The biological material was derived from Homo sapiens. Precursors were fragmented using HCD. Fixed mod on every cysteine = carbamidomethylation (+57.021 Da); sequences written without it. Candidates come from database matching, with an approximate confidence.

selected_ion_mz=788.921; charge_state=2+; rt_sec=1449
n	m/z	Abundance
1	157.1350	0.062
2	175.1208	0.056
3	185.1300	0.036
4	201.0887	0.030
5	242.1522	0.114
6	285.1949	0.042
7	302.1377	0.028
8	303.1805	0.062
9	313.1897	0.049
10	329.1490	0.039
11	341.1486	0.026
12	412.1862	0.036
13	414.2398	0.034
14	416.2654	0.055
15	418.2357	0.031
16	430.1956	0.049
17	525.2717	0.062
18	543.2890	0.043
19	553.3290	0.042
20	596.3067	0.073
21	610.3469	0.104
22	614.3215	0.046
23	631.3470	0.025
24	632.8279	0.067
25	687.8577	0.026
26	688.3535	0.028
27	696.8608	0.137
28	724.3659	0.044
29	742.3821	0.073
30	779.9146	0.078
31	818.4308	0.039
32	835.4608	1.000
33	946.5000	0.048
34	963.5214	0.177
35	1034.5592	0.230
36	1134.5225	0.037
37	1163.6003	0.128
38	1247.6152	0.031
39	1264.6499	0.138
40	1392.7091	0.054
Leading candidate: ALGATEAQPQGHLQR
Chance of being right: 0.99
Could also be: none
Theoretical neutral mass: 1575.8118 Da
Matched intensity: 96%
Cleavages seen: 12 of 14
Taxon: Homo sapiens
Neutral mass: 1575.827 Da
Labelled peaks:
835.4608: y7
1034.5592: y9
963.5214: y8
1264.6499: y11
696.8608: y13²⁺
1163.6003: y10
242.1522: b3
610.3469: y5
779.9146: precursor-H2O²⁺
742.3821: b8
596.3067: b7-H2O
632.8279: y11²⁺
525.2717: b6-H2O
157.1350: a2
303.1805: y2
175.1208: y1
416.2654: y3
1392.7091: y13
313.1897: b4
430.1956: int(TEAQ)
946.5000: y8-NH3
614.3215: b7
724.3659: b8-H2O
543.2890: b6
285.1949: a4
553.3290: y4
329.1490: int(EAQ)
818.4308: y7-NH3
185.1300: b2
414.2398: b5
1247.6152: y11-NH3
418.2357: y7²⁺
201.0887: int(EA)
688.3535: y13-NH3²⁺
302.1377: int(ATE)
687.8577: y13-H2O²⁺